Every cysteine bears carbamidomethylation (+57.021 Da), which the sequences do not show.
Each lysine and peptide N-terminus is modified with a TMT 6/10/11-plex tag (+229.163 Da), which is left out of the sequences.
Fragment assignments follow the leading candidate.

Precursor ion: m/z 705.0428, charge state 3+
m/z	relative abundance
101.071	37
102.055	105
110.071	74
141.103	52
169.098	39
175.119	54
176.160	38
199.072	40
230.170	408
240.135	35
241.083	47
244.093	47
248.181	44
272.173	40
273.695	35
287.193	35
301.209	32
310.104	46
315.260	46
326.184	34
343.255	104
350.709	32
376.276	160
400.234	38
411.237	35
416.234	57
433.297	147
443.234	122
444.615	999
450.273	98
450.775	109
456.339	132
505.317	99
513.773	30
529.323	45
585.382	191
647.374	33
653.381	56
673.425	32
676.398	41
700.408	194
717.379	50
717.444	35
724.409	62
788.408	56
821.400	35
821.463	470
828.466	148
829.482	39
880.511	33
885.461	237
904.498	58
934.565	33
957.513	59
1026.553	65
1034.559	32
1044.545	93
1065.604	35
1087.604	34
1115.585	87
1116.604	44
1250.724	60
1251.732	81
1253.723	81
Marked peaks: 101.07 is Q immonium, 102.06 is E immonium, 175.12 is y1, 230.17 is intact tag, 240.14 is internal-PAA, 272.17 is y2, 315.26 is a1, 343.26 is b1, 400.23 is y3, 411.24 is y8-CH4SO++, 443.23 is y8++, 456.34 is b2, 585.38 is b3, 700.41 is b4, 717.38 is y6, 724.41 is y7-CH4SO, 788.41 is y7, 821.46 is y8-CH4SO, 828.47 is b5, 885.46 is y8, 957.51 is b6, 1044.55 is b7, 1115.59 is b8
Candidate: ILEDQESALPAAM[Oxidation]VQPR (99%)
Mods: oxidation on M13 | Formula: C88[13C]4H154N23[15N]O30S | Intensity explained: 47% | Bond coverage: 14 of 16 | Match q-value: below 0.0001 | Precursor neutral mass: 2112.107 Da

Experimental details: The sample comes from Rattus norvegicus. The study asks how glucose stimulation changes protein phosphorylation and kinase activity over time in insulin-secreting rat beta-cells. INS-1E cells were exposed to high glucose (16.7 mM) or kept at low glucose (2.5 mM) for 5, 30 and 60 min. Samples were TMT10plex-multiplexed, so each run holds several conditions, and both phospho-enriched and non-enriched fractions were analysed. Experimental condition: strain: INS-1E; material: cell lysate; medium: Krebs-Ringer bicarbonate HEPES buffer; multiplexed conditions: high glucose 16.7 mM and low glucose 2.5 mM at 5, 30 and 60 min. Protease for the digest: trypsin. Tandem mass spectra were obtained on LTQ Orbitrap Elite.